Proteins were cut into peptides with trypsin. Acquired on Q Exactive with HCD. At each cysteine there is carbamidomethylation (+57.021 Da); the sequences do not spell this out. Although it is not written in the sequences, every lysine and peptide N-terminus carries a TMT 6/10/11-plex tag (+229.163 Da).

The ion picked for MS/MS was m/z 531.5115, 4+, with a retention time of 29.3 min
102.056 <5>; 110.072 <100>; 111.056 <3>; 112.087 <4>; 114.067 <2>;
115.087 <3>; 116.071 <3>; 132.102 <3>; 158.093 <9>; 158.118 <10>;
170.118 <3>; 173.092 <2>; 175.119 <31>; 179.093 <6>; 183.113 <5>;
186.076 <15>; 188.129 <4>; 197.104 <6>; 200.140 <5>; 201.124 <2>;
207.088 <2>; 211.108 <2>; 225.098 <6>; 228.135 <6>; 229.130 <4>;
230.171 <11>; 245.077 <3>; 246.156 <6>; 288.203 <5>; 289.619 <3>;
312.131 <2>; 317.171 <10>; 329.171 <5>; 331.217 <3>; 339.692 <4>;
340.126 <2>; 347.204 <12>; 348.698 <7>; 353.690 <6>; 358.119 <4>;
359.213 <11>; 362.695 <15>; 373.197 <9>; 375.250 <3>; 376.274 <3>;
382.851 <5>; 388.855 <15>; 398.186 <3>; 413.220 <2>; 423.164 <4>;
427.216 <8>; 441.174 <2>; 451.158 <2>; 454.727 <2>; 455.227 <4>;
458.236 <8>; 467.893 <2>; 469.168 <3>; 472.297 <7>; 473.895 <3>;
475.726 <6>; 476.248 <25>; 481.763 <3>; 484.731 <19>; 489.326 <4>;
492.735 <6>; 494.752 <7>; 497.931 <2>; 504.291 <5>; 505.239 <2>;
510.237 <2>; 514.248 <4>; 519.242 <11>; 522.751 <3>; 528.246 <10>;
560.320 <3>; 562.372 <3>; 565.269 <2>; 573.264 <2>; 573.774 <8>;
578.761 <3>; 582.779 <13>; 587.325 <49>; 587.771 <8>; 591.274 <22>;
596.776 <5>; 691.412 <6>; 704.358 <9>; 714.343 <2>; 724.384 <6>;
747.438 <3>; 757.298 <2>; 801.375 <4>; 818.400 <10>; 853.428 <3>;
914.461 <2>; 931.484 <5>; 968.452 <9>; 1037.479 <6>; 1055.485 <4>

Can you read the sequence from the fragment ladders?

Precursor neutral mass is 2122.017 Da (m/z 531.5115, charge state 4+).

From the C-terminus, the y series, with water plus one proton (19.018) as its origin:
y1 175.119: +156.101 = R
y2 246.156: +71.037 = A
y3 347.204: +101.048 = T
y4 476.248: +129.044 = E
y5 591.274: +115.026 = D
y6 704.358: +113.084 = L/I
y7 818.400: +114.042 = N
y8 931.484: +113.084 = L/I
MH+ - last y ion: 1191.54 = a gap, not read here

From the N-terminus, the b series, with one proton (1.007) as its origin:
b1 359.213: +358.206 = E with the terminal +229.16
b2 472.297: +113.084 = L/I
b3 587.325: +115.028 = D
b4 724.384: +137.059 = H
b5 853.428: +129.044 = E
b6 968.452: +115.024 = D
b7 1055.485: +87.033 = S

The complement of y 931.484 lies 137.06 from b 1055.485: H

The peptide in the match is ELDHEDSHLNLDETAR, at 2122.013 Da by calculation. Telling L from I takes more than these masses.

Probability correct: 0.99
Interpreted peaks: 102.056 = imm E, 110.072 = imm H, 112.087 = imm R-NH3, 158.093 = y1-NH3, 173.092 = int(TA), 175.119 = y1, 197.104 = int(SH-CO), 200.140 = int(LN-CO), 207.088 = int(SH-H2O), 225.098 = int(SH), 228.135 = int(LN), 229.130 = y2-NH3, 230.171 = cleaved tag, 245.077 = int(ED), 246.156 = y2, 331.217 = a1, 340.126 = int(DSH), 347.204 = y3, 353.690 = b4-H2O++, 359.213 = b1, 362.695 = b4++, 398.186 = b8+++, 427.216 = b5++, 458.236 = y4-H2O, 469.168 = int(HEDS), 472.297 = b2, 473.895 = b10+++, 475.726 = b6-H2O++, 476.248 = y4, 484.731 = b6++, 519.242 = b7-H2O++, 528.246 = b7++, 573.264 = y5-H2O, 587.325 = b3, 587.771 = b8-H2O++, 591.274 = y5, 596.776 = b8++, 704.358 = y6, 724.384 = b4, 801.375 = y7-NH3, 818.400 = y7, 853.428 = b5, 914.461 = y8-NH3, 931.484 = y8, 968.452 = b6, 1037.479 = b7-H2O, 1055.485 = b7